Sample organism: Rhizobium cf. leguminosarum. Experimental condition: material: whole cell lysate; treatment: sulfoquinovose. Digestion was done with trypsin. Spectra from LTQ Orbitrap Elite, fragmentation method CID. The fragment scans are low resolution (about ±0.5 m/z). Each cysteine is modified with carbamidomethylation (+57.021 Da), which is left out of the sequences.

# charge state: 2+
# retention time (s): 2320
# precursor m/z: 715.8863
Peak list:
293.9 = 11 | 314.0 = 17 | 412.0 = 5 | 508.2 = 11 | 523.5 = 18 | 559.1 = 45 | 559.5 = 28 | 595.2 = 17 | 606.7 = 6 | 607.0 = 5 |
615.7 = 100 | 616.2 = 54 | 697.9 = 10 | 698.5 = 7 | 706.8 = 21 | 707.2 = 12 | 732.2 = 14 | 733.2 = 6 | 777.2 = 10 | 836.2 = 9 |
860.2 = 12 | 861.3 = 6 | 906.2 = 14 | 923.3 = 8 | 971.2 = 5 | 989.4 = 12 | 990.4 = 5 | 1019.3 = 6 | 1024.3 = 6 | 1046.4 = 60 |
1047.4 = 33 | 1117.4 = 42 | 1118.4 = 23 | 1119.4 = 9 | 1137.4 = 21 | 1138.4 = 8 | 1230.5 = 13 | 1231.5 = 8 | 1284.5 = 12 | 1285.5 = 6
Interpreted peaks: 293.9 y2+, 508.2 y4+, 595.2 y5+, 732.2 y6+, 860.2 y7+, 989.4 y8+, 1046.4 y9+, 523.5 y9++, 1117.4 y10+, 559.1 y10++, 1230.5 y11+, 615.7 y11++, 314.0 b3+, 836.2 b8+, 923.3 b9+, 1024.3 b10+, 1137.4 b11+, 1284.5 b12+, 971.2 y8-H2O+, 606.7 y11-H2O++, 906.2 b9-NH3+, 706.8 precursor-H2O++, 733.2 y6+ iso1, 861.3 y7+ iso1, 990.4 y8+ iso1, 1047.4 y9+ iso1, 1118.4 y10+ iso1, 1138.4 b11+ iso1, 1231.5 y11+ iso1, 1285.5 b12+ iso1
Rank 1: SIIAGEQHSTIFK
Confidence in the match: 99%
Other possibilities: none
Modified residues: none
Precursor error: +1.1 ppm
Explained intensity: 80%
Cleavages seen: 11 of 12
Measured neutral mass: 1429.758 Da
Order taken from the database: S1-I2